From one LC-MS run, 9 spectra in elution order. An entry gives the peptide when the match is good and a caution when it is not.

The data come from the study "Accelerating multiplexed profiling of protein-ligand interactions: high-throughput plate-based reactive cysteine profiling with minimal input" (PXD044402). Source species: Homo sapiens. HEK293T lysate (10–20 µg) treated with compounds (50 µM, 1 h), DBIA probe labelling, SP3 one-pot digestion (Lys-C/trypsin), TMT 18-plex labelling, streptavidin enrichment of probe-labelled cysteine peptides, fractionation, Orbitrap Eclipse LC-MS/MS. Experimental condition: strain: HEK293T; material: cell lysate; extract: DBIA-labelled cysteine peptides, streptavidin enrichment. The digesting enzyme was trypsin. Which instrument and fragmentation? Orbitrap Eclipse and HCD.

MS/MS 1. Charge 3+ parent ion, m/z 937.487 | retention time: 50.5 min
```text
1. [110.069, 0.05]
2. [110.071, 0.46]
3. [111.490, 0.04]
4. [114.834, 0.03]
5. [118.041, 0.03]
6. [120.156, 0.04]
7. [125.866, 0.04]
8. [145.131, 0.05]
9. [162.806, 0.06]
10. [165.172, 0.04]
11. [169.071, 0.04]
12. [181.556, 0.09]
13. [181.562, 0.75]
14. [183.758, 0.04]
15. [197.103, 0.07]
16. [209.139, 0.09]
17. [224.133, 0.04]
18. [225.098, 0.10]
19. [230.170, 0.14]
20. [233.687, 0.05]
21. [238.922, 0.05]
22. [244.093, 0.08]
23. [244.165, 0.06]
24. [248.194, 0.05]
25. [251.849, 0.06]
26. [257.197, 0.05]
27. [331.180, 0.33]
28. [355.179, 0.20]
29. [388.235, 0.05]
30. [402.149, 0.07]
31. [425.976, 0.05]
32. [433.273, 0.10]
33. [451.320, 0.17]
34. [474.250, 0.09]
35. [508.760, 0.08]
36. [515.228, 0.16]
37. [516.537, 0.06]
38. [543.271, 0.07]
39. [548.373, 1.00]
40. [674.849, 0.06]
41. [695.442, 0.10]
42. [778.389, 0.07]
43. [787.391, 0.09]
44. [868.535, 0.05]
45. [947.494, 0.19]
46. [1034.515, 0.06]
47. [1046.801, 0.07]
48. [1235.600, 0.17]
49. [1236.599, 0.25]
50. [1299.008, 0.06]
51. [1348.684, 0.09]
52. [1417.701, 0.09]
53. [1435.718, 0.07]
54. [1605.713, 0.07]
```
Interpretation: [TMTpro]-GGENIYPAELEDFFHTHPK[TMTpro] with an M+1 precursor (prob. 0.20); else [TMTpro]-GGEN[Deamidated]IYPAELEDFFHTHPK[TMTpro] (prob. 0.15); else [TMTpro]-SDVTEREGC[Carbamidomethyl]REHILEDEK[TMTpro] (prob. 0.10)
Labelled peaks for the leading candidate: 548.373 is y2; 110.071 is imm H; 1236.599 is b9 13C; 1235.600 is b9; 451.320 is y1; 1348.684 is b10

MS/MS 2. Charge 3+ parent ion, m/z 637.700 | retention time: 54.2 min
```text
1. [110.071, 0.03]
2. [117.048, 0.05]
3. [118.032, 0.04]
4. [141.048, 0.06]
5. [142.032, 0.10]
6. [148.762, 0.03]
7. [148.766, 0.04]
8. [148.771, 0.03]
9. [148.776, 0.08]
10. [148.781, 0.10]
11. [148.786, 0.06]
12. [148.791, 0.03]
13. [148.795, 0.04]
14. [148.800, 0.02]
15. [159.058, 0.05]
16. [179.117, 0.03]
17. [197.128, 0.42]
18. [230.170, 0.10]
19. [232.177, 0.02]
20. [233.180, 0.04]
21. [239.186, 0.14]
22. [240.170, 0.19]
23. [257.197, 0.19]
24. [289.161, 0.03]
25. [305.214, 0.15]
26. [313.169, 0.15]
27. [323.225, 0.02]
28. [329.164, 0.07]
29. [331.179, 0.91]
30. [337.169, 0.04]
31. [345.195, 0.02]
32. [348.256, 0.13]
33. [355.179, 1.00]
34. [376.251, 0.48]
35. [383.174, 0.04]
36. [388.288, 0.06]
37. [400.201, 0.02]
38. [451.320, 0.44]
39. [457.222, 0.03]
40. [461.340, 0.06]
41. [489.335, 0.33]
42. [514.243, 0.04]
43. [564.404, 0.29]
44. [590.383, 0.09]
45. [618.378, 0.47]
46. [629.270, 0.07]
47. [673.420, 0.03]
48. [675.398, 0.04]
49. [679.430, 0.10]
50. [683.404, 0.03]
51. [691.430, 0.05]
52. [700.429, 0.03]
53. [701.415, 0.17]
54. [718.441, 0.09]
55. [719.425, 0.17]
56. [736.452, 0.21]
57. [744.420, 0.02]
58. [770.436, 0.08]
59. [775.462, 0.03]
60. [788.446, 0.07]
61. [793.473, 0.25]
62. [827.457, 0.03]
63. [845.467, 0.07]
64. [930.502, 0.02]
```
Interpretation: [TMTpro]-ALLDN[Deamidated]VDANDLK[TMTpro] with an M+1 precursor (prob. 0.65); else [TMTpro]-ALLDNVDANDLK[TMTpro] with an M+2 precursor (prob. 0.25)
Deamidation and a 13C precursor both add about 1 Da.
Labelled peaks for the leading candidate: 376.251 is b1; 451.320 is y1; 489.335 is b2; 564.404 is y2; 793.473 is y4; 305.214 is intact tag; 348.256 is a1; 679.430 is y3; 461.340 is a2; 775.462 is y4-H2O

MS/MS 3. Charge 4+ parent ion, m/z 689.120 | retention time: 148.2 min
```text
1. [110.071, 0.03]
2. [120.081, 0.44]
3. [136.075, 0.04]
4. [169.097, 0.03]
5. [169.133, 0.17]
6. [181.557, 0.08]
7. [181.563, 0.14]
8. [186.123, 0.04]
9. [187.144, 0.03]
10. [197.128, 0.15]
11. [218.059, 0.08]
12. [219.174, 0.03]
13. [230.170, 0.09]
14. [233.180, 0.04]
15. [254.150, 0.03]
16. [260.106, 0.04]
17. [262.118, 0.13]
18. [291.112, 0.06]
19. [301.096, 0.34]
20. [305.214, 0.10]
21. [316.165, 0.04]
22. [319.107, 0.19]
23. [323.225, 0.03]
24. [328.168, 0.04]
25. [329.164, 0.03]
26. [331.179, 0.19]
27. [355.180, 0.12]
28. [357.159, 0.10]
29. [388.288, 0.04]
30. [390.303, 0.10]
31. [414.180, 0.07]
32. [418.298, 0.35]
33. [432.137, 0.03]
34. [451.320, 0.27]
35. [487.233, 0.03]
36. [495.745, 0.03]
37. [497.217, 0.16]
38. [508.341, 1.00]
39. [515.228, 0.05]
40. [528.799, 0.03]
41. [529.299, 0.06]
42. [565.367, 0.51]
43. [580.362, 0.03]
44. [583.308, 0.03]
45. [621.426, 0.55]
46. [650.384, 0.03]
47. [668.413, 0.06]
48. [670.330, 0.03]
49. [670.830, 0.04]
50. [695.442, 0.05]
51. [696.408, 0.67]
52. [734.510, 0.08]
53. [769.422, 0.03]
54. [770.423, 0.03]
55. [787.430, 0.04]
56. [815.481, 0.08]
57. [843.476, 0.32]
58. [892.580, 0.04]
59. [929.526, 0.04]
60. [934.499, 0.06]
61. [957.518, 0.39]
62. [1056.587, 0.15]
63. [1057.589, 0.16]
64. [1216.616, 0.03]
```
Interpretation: [TMTpro]-IFMFNVC[Carbamidomethyl]GTMPVC[Carbamidomethyl]GTILGK[TMTpro] (prob. 0.99)
Labelled peaks: 508.341 is y2; 696.408 is b3; 621.426 is y3; 565.367 is b2; 120.081 is imm F; 957.518 is b5; 418.298 is b1; 301.096 is int C[Carbamidomethyl]GT-H2O; 843.476 is b4; 451.320 is y1; 319.107 is int C[Carbamidomethyl]GT; 169.133 is int PV-CO; 1057.589 is b6 13C; 197.128 is int PV; 1056.587 is b6; 262.118 is int FN; 390.303 is a1; 305.214 is intact tag; 357.159 is int PVC[Carbamidomethyl]; 734.510 is y4; 218.059 is int C[Carbamidomethyl]G; 815.481 is a4; 414.180 is int PVC[Carbamidomethyl]G; 668.413 is a3; 515.228 is int PVC[Carbamidomethyl]GT; 892.580 is y6; 260.106 is int VC[Carbamidomethyl]; 929.526 is a5; 328.168 is int MPV; 1216.616 is b7; 769.422 is y12(2+)

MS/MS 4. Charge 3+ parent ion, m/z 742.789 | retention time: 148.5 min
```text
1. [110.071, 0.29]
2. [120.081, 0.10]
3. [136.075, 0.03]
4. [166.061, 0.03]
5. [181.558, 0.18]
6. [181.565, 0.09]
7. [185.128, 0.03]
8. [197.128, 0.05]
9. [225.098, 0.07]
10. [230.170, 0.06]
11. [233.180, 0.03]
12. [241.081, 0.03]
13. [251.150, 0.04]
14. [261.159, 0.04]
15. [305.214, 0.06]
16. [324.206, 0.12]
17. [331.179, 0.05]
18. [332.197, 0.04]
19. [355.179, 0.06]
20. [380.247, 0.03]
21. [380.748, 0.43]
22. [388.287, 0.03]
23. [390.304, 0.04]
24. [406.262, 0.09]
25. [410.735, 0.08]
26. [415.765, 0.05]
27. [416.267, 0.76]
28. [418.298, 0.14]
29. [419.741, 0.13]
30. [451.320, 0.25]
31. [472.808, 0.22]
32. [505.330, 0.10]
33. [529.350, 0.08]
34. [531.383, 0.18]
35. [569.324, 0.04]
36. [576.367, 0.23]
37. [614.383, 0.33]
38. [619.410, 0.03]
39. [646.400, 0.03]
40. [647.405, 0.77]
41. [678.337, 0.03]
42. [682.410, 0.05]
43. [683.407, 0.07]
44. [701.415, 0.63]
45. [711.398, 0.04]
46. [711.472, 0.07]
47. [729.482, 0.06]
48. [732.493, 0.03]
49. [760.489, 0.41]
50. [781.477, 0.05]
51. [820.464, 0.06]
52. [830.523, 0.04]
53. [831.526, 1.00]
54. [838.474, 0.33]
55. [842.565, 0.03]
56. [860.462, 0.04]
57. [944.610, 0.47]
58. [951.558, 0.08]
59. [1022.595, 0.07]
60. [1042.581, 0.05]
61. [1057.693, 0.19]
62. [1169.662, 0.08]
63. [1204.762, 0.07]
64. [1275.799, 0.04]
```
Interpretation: [TMTpro]-TVAALALLFAIHSYK[TMTpro] (prob. 0.99)
Labelled peaks: 831.526 is b6; 647.405 is b4; 701.415 is y3; 944.610 is b7; 760.489 is b5; 838.474 is y4; 614.383 is y2; 110.071 is imm H; 451.320 is y1; 576.367 is b3; 1057.693 is b8; 419.741 is y4(2+); 120.081 is imm F; 505.330 is b2; 406.262 is b1; 951.558 is y5; 1169.662 is y7; 410.735 is y4-H2O(2+); 225.098 is int HS; 1022.595 is y6; 1204.762 is b9; 683.407 is y3-H2O; 820.464 is y4-H2O; 305.214 is intact tag; 781.477 is y11-H2O(2+); 251.150 is int IH; 332.197 is int LFA; 261.159 is int LF; 1275.799 is b10; 732.493 is a5; 136.075 is imm Y; 619.410 is a4; 185.128 is int AL

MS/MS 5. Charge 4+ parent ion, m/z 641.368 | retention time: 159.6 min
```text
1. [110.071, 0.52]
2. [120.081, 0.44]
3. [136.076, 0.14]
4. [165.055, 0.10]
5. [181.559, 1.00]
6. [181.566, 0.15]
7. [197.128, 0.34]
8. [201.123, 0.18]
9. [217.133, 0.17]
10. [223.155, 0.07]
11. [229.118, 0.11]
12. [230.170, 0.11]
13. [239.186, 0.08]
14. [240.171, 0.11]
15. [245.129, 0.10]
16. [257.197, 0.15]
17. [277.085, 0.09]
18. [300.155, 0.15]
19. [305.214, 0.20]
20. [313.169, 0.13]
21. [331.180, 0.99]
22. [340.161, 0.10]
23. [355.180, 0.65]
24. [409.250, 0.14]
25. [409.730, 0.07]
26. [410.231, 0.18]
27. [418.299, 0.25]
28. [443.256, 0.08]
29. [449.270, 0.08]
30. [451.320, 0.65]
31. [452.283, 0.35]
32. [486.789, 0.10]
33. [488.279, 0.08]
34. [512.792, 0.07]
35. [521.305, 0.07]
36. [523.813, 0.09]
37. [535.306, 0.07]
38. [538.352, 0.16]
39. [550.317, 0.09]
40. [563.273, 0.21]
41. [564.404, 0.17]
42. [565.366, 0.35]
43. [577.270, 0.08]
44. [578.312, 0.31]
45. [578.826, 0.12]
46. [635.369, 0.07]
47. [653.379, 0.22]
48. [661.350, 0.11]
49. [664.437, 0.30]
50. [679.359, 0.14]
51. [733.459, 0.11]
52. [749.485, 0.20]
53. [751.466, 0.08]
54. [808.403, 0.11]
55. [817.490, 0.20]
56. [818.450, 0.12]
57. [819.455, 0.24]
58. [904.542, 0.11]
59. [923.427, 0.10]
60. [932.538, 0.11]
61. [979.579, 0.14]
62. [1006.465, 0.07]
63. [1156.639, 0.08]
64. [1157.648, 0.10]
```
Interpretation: [TMTpro]-FIVSIDLM[Oxidation]ELSLNLDSK[TMTpro] with an M+1 precursor (prob. 0.98)
Labelled peaks: 451.320 is y1; 120.081 is imm F; 452.283 is b1; 565.366 is b2; 664.437 is b3; 653.379 is y3; 305.214 is intact tag; 538.352 is y2; 979.579 is b6; 733.459 is b4-H2O; 751.466 is b4; 635.369 is y3-H2O

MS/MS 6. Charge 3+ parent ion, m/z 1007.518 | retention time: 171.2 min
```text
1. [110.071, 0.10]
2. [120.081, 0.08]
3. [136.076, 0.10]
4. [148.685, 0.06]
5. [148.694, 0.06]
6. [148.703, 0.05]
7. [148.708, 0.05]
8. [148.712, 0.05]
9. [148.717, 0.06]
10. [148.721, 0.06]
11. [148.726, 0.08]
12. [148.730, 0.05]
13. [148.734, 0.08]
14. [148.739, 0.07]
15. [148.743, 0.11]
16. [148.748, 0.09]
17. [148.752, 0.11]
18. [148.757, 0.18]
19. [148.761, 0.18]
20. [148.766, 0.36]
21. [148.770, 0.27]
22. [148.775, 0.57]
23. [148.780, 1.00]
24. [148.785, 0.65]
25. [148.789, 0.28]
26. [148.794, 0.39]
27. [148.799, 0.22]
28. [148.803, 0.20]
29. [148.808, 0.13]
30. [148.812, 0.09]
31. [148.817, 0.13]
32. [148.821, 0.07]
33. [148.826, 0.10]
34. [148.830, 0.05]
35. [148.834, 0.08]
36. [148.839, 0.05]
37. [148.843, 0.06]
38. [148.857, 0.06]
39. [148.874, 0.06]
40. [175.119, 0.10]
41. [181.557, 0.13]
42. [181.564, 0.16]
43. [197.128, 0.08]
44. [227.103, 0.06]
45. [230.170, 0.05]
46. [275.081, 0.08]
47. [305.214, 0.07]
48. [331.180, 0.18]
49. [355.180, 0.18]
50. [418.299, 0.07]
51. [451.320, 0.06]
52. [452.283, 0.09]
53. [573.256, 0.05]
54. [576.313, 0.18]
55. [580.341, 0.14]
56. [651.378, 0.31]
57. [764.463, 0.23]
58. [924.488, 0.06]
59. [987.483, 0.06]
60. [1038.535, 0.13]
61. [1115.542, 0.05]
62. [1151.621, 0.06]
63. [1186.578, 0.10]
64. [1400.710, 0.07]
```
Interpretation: [TMTpro]-FQALC[Carbamidomethyl]NLYGAITIAQAM[Oxidation]IFC[Carbamidomethyl]HTR with an M+1 precursor (prob. 0.90)
Labelled peaks: 651.378 is b3; 764.463 is b4; 580.341 is b2; 1038.535 is b6; 175.119 is y1; 1186.578 is y10-CH4SO; 110.071 is imm H; 136.076 is imm Y; 452.283 is b1; 120.081 is imm F; 1400.710 is y12-CH4SO; 305.214 is intact tag; 924.488 is b5; 987.483 is y8-CH4SO; 1151.621 is b7; 1115.542 is y9-CH4SO; 573.256 is y4

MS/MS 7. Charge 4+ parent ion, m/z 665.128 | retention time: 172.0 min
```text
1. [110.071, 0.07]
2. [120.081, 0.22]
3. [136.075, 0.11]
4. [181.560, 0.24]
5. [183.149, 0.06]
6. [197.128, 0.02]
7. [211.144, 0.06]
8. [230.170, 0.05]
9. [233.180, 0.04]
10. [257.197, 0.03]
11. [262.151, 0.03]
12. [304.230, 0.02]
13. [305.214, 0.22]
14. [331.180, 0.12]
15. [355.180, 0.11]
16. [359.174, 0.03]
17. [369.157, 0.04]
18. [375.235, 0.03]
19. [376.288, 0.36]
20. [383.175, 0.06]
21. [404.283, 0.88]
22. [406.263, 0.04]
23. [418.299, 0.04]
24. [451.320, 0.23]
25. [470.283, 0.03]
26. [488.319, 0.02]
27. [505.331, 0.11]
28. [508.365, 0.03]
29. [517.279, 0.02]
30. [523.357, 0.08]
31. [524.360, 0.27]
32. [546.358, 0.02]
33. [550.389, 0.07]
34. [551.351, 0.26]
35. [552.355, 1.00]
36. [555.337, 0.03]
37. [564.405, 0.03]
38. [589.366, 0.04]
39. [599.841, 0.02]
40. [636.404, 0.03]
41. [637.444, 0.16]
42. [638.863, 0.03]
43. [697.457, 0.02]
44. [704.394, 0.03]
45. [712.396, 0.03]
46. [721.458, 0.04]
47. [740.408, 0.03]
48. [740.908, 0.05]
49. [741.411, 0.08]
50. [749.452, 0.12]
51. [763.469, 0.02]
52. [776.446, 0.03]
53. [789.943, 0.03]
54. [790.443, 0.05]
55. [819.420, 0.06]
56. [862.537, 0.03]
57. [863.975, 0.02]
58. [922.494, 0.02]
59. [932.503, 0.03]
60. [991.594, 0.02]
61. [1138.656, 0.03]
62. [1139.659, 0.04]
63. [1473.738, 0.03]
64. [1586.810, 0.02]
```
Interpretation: [TMTpro]-LAFLN[Deamidated]QFHFGVFYAFVK[TMTpro] (prob. 0.45); else [TMTpro]-LAFLNQ[Deamidated]FHFGVFYAFVK[TMTpro] (prob. 0.30)
The doubt is over which residue is modified.
Labelled peaks for the leading candidate: 451.320 is y1; 120.081 is imm F; 305.214 is intact tag; 136.075 is imm Y; 741.411 is b10(2+) 13C; 550.389 is y2; 110.071 is imm H; 790.443 is b11(2+); 740.908 is b10(2+); 1139.659 is b7; 589.366 is y7(2+); 418.299 is b1; 636.404 is b3; 638.863 is b8(2+); 712.396 is b9(2+); 863.975 is b12(2+); 697.457 is y3

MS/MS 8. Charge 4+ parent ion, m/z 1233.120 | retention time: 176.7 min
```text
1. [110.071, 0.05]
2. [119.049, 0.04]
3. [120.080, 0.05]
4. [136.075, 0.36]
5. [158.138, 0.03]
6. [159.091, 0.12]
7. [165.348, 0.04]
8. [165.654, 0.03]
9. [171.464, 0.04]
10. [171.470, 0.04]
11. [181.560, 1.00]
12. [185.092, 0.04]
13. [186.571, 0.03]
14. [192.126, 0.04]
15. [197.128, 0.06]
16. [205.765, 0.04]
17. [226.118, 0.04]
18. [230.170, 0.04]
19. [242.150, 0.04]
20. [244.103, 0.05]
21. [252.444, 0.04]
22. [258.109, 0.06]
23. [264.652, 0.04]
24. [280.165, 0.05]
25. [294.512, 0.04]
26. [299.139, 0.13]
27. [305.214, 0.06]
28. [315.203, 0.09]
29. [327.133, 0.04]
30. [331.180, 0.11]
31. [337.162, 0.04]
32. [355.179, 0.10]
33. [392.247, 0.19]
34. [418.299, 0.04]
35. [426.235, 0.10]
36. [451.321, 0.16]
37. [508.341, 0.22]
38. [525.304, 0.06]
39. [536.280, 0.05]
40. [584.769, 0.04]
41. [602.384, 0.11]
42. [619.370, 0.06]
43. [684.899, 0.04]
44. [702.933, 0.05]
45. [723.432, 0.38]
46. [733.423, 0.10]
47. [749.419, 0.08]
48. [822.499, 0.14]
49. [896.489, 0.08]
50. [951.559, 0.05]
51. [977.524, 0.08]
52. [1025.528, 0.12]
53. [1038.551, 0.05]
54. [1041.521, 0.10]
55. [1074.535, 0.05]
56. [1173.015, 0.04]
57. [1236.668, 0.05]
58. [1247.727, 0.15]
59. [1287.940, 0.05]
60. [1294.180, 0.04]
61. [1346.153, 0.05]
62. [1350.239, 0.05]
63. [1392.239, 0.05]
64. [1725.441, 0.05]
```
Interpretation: [TMTpro]-SPLMYEWYQEYYVGAAHGLAGIYYYLM[Oxidation]QPSLQVSQGK[TMTpro] with an M+1 precursor (prob. 0.70); else [TMTpro]-SPLMYEWYQEYYVGAAHGLAGIYYYLM[Oxidation]Q[Deamidated]PSLQVSQGK[TMTpro] (prob. 0.10)
Deamidation and a 13C precursor both add about 1 Da.
Labelled peaks for the leading candidate: 723.432 is y4; 136.075 is imm Y; 508.341 is y2; 392.247 is b1; 451.321 is y1; 1247.727 is y9; 822.499 is y5; 1025.528 is b6; 159.091 is imm W; 602.384 is b3; 733.423 is b4; 426.235 is int QPSL; 896.489 is b5; 525.304 is int PSLQV; 619.370 is y3-NH3; 305.214 is intact tag; 1346.153 is b21(2+); 110.071 is imm H; 337.162 is int GAAH; 242.150 is int GLA

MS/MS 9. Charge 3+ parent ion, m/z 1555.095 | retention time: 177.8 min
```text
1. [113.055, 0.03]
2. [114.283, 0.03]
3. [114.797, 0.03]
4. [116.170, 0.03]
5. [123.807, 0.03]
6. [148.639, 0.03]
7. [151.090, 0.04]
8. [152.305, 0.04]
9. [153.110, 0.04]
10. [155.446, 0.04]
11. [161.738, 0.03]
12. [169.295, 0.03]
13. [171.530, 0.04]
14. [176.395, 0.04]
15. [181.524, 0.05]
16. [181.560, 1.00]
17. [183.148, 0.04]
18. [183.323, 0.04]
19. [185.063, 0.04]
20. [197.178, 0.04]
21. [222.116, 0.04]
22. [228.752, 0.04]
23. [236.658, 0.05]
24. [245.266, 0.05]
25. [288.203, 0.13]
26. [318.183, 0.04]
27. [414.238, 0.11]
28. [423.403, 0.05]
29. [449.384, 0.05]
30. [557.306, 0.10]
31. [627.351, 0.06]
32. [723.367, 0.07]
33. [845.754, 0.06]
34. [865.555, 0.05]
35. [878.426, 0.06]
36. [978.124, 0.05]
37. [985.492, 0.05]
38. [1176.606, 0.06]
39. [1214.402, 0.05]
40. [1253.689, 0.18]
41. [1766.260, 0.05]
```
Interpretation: [TMTpro]-SIGHQWYWTYEYTDYGGLIFNSYM[Oxidation]LPPLFLEPGDLR with an M+1 precursor (prob. 0.55)
Labelled peaks: 1253.689 is y11; 288.203 is y2; 414.238 is b5(2+); 557.306 is y5; 723.367 is b9-H2O(2+); 878.426 is b11(2+); 627.351 is y11(2+); 1176.606 is b7; 222.116 is y4-NH3(2+)